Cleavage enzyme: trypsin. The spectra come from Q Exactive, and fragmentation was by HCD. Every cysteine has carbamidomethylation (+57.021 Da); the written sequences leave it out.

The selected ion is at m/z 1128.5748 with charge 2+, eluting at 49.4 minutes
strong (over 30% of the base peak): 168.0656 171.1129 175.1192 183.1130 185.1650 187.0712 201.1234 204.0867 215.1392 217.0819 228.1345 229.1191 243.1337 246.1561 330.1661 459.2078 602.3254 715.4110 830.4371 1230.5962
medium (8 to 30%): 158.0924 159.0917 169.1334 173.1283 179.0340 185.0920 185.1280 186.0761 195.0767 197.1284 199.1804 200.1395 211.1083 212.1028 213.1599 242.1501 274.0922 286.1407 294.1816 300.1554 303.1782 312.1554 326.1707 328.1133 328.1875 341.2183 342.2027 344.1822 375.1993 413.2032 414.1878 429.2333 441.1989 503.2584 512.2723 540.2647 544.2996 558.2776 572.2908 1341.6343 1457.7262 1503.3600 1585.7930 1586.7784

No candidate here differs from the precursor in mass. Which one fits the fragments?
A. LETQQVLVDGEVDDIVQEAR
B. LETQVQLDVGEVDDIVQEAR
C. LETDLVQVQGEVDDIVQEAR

Chosen: C (LETDLVQVQGEVDDIVQEAR). Number of matched b and y ions: 10 for A, 10 for B and 14 for C.

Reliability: very high, 99%
Labelled peaks: 158.0924: y1-NH3, 175.1192: y1, 215.1392: a2, 243.1337: b2, 246.1561: y2, 286.1407: internal-GEV, 312.1554: internal-TDL-H2O, 326.1707: b3-H2O, 328.1875: internal-DLV, 330.1661: internal-TDL, 341.2183: internal-LVQ, 344.1822: b3, 375.1993: y3, 429.2333: internal-TDLV, 441.1989: b4-H2O, 459.2078: b4, 503.2584: y4, 544.2996: a5, 572.2908: b5, 602.3254: y5, 715.4110: y6, 830.4371: y7, 1230.5962: y11, 1341.6343: y12-NH3, 1457.7262: y13, 1585.7930: y14